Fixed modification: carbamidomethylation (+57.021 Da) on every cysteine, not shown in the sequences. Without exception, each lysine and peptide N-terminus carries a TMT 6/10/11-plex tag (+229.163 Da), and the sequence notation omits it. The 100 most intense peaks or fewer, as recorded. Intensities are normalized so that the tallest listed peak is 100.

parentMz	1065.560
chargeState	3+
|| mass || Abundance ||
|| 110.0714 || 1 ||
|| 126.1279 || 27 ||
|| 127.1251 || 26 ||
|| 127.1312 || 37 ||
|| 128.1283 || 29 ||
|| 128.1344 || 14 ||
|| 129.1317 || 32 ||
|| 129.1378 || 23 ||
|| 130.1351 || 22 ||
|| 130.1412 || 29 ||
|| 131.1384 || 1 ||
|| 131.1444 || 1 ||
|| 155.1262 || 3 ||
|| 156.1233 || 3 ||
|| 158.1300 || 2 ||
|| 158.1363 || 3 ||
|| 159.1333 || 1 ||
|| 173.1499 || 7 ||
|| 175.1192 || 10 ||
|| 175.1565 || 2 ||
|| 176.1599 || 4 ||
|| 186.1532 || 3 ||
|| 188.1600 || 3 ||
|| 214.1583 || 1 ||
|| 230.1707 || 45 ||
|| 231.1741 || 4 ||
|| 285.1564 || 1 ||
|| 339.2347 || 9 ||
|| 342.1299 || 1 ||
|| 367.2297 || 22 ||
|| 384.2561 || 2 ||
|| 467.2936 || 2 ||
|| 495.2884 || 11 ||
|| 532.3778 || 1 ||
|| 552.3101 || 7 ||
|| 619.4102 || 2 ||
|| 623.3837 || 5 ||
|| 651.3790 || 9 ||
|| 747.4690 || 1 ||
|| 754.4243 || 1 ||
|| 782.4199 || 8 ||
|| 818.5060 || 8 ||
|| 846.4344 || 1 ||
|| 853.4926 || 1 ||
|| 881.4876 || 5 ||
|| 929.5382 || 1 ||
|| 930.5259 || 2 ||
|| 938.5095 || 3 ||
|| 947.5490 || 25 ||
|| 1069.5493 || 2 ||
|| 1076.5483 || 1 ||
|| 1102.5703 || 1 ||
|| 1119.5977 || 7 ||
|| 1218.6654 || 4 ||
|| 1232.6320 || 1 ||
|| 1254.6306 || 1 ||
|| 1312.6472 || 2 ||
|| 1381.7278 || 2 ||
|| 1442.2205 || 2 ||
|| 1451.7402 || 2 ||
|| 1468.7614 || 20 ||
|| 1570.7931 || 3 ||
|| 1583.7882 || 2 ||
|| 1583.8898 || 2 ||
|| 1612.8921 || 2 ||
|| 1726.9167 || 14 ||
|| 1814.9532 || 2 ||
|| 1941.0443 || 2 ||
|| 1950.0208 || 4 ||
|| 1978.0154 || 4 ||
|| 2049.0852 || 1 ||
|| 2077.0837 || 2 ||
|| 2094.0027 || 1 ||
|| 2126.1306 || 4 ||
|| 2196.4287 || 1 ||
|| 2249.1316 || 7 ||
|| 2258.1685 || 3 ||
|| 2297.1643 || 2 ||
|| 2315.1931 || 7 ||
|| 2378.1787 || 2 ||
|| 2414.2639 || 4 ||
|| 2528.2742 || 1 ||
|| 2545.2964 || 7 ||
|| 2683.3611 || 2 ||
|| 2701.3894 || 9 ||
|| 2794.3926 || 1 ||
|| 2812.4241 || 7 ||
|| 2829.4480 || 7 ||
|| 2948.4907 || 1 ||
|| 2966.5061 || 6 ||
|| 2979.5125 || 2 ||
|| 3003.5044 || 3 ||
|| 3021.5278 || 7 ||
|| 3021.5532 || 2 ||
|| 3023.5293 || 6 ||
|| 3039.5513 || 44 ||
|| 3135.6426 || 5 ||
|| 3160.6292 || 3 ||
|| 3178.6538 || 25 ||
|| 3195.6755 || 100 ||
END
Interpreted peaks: 175.1192 = y1, 532.3778 = y2, 619.4102 = y3, 747.4690 = y4, 818.5060 = y5, 947.5490 = y6, 1119.5977 = y8, 1218.6654 = y9, 1381.7278 = y10, 1468.7614 = y11, 1583.7882 = y12, 1941.0443 = y13, 2126.1306 = y15, 367.2297 = b1, 495.2884 = b2, 552.3101 = b3, 651.3790 = b4, 782.4199 = b5, 881.4876 = b6, 938.5095 = b7, 1069.5493 = b8, 1254.6306 = b10, 1726.9167 = b12, 929.5382 = y6-18, 930.5259 = y6-17, 1102.5703 = y8-17, 1451.7402 = y11-17, 2297.1643 = y17-17, 2683.3611 = y21-17, 339.2347 = a1, 467.2936 = a2, 623.3837 = a4, 754.4243 = a5, 853.4926 = a6, 285.1564 = internal-QGV, 110.0714 = H immonium, 230.1707 = tag ion, 126.1279 = reporter, 127.1251 = reporter, 127.1312 = reporter, 128.1283 = reporter, 128.1344 = reporter, 129.1317 = reporter, 129.1378 = reporter, 130.1351 = reporter, 130.1412 = reporter, 131.1384 = reporter, 131.1444 = reporter, 231.1741 = tag ion+i
Assignment: HQGVMVGMGQKDSYVGDEAQSKR
Estimated probability: 99%
Theoretical neutral mass: 3193.6581 Da; Share of listed intensity explained: 60%; Bonds covered: 20 of 22; Precursor neutral mass: 3193.658 Da; Residues whose order the peaks leave open: G9-Q10, G16-D17

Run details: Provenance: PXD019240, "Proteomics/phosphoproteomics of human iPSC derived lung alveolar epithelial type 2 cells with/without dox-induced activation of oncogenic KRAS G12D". Sample organism: Homo sapiens. The sample: strain: iPSC line with NKX2-1 GFP and SFTPC tdTomato reporters; material: iPSC-derived alveolar epithelial type 2 cells; genotype: doxycycline-inducible KRAS G12D in AAVS1; extract: whole proteome; tmt mix: doxycycline vs vehicle. Peptides were produced with trypsin as the protease. Instrument | Q Exactive HF-X. Fragment peaks have been charge-reduced to 1+ wherever their charge could be determined.